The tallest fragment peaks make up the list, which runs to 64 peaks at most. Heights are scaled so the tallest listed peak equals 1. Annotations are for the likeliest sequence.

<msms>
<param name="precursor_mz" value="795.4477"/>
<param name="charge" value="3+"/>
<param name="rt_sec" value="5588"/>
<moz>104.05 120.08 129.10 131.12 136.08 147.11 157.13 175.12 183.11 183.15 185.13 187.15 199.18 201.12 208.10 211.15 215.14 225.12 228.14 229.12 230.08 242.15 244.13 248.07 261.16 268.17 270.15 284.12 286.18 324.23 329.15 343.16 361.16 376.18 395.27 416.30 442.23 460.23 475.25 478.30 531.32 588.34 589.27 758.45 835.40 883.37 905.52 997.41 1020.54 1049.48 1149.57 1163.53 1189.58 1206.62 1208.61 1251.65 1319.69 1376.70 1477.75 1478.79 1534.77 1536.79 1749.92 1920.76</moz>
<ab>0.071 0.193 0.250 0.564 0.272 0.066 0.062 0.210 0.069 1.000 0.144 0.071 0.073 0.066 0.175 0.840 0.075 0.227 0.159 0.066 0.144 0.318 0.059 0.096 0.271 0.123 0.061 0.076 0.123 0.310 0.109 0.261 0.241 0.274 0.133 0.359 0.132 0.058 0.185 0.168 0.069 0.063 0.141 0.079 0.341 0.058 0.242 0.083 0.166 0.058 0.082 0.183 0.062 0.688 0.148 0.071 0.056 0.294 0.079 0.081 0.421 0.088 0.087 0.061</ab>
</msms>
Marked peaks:
y1 175.12
y3 416.30
y4 531.32
y6 758.45
y7 905.52
y8 1020.54
y9 1149.57
y10 1206.62
y11 1319.69
y12 1376.70
y13 1477.75
y14 1534.77
b2 242.15
y10-NH3 1189.58
b2-NH3 225.12
internal GIG 228.14
internal IAT-H2O 268.17
internal IAT 286.18
internal PII 324.23
imm F 120.08
Putative peptide: LQPIIATLGTGIGEDFNLDKIR 99%
Formula: C107H178N28O33 | Theoretical neutral mass: 2383.3111 Da | Precursor mass error: +4.3 ppm | Intensity explained: 36% | Cleavages seen: 13 of 21 | Protein match: DNA gyrase subunit B (gyrB, A0AA87NLT6) | Protein positions: 472-493 | Measured neutral mass: 2383.321 Da | Order not shown by the fragments: L1-Q2, P3-L8, N17-L18, K20-I21
Probably mixed in: LDNVM[Oxidation]YMNIINDVSC[Carbamidomethyl]LVDNK, 3+, precursor 796.04. Ions: y1 147.11, b2 229.12, y2 261.16, b3 343.16, y5 588.34, y7 835.40, b8 997.41, y9 1049.48, y10 1163.53

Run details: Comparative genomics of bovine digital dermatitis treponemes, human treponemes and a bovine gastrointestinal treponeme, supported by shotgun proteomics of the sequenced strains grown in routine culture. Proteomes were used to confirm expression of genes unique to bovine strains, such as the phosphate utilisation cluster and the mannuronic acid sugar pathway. Digestion was done with trypsin. Spectra from Q Exactive.